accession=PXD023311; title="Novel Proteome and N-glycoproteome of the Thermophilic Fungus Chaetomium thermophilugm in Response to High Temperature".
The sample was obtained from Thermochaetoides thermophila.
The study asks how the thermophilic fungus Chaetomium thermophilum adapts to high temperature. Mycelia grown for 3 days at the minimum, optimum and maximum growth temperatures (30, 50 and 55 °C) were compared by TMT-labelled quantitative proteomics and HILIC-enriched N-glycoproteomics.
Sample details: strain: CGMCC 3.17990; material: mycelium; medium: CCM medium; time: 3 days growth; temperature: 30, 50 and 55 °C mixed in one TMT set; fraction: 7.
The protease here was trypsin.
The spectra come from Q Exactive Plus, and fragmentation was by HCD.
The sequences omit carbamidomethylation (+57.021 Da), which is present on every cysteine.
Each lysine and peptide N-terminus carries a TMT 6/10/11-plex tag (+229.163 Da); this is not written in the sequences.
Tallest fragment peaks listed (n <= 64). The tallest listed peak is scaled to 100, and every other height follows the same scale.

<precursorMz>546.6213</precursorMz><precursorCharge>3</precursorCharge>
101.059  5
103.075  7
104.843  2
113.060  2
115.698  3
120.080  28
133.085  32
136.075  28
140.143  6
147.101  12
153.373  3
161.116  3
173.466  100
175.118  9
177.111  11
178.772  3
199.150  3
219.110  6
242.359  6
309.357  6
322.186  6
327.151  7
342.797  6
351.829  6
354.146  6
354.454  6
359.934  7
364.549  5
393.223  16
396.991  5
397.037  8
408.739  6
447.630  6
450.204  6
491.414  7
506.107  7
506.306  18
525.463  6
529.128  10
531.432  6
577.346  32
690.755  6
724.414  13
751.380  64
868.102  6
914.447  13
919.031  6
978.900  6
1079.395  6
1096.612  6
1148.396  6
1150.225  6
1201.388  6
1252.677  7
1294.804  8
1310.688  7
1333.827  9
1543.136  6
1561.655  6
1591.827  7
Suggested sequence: TFGTDYFAIAFR, 99%
Error: -1.9 ppm
Fragment matches:
120.080 imm(F)
136.075 imm(Y)
175.118 y1+
322.186 y2+
393.223 y3+
506.306 y4+
577.346 y5+
724.414 y6+
751.380 b5+
914.447 b6+